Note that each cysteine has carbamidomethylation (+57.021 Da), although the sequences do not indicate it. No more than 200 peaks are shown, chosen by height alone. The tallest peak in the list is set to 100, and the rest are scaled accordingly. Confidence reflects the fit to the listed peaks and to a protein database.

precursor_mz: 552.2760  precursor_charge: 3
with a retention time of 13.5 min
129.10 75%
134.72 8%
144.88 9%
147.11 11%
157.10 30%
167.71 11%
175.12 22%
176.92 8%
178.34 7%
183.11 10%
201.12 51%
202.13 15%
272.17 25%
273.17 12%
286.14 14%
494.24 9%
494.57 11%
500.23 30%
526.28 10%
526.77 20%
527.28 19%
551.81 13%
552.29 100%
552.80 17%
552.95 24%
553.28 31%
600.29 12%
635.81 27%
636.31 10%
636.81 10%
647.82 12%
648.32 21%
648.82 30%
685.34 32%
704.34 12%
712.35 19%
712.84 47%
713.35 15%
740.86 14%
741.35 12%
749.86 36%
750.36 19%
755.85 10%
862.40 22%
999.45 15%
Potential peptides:
1) GVEVASIHGGKDQSDR	strong
Modifications: none | Molecular formula: C67H111N23O26 | Theoretical neutral mass: 1653.8071 Da | Precursor mass error: -0.5 ppm | Share of listed intensity explained: 47% | Bond coverage: 7 of 15 | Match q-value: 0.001 | Protein: RNA helicase (sacy-1, Q9N5K1) | Position in protein: 465-480 | Protein's organism: Caenorhabditis elegans | Neutral mass: 1653.806 Da
Labelled peaks: 129.10 is a2, 201.12 is internal SI, 749.86 is y14^2+, 685.34 is y13^2+, 500.23 is y9^2+, 157.10 is b2, 635.81 is y12^2+, 862.40 is y8, 175.12 is y1, 750.36 is y14^2+ isotope, 999.45 is y9, 202.13 is internal SI isotope, 740.86 is b15^2+, 286.14 is b3, 600.29 is y11^2+, 741.35 is y14-17^2+, 636.81 is y12^2+ 2nd isotope, 183.11 is internal SI-18, 636.31 is y12^2+ isotope

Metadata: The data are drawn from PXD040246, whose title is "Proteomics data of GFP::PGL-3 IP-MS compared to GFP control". The sample is from Caenorhabditis elegans. Experimental condition: material: embryos; treatment: heat stress (26 °C); extract: GFP-Trap immunoprecipitation. enzyme=trypsin. Run on Orbitrap Exploris 480, fragmented with HCD.